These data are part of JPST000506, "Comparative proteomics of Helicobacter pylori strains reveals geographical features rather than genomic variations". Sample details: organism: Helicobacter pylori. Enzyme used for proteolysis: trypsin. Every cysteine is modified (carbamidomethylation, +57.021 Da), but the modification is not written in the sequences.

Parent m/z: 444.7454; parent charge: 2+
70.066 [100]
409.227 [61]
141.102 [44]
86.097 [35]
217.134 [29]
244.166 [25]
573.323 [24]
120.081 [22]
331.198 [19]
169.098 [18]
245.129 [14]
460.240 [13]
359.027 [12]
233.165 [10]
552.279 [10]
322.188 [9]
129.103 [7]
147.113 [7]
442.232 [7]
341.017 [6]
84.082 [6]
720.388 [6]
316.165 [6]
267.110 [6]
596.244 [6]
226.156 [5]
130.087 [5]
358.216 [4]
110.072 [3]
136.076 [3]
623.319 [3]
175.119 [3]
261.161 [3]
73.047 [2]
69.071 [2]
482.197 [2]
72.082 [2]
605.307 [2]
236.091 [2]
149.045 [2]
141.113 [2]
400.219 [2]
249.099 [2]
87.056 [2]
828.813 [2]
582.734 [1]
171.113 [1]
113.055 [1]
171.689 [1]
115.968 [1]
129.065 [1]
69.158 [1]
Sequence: APFIESPK
Confidence in the match: 99%
Share of listed intensity explained: 83%
Backbone bonds with an ion: 7 of 7
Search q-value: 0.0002
Protein's organism: Helicobacter pylori
Precursor neutral mass: 887.476 Da
Order taken from the database: none
Peak identities:
70.066 [100] Imm-P
409.227 [61] y(7)(2+)
141.102 [44] a(2)
86.097 [35] Imm-L/I
217.134 [29] internal PF-CO
244.166 [25] y(2)
573.323 [24] y(5)
120.081 [22] Imm-F
331.198 [19] y(3)
169.098 [18] b(2)
245.129 [14] internal PF
460.240 [13] y(4)
359.027 [12] unassigned
233.165 [10] internal FI-CO
552.279 [10] unassigned
322.188 [9] unassigned
129.103 [7] y(1)-H2O
147.113 [7] y(1)
442.232 [7] y(4)-H2O
341.017 [6] unassigned
84.082 [6] Imm-K-NH3
720.388 [6] y(6)
316.165 [6] b(3)
267.110 [6] unassigned
596.244 [6] unassigned
226.156 [5] y(2)-H2O
130.087 [5] y(1)-NH3
358.216 [4] unassigned
110.072 [3] unassigned
136.076 [3] unassigned
623.319 [3] unassigned
175.119 [3] unassigned
261.161 [3] internal FI
73.047 [2] unassigned
69.071 [2] unassigned
482.197 [2] unassigned
72.082 [2] unassigned
605.307 [2] unassigned
236.091 [2] unassigned
149.045 [2] unassigned
141.113 [2] unassigned
400.219 [2] y(7)-H2O(2+)
249.099 [2] unassigned
87.056 [2] unassigned
828.813 [2] unassigned
582.734 [1] unassigned
171.113 [1] unassigned
113.055 [1] unassigned
171.689 [1] unassigned
115.968 [1] unassigned
129.065 [1] unassigned
69.158 [1] unassigned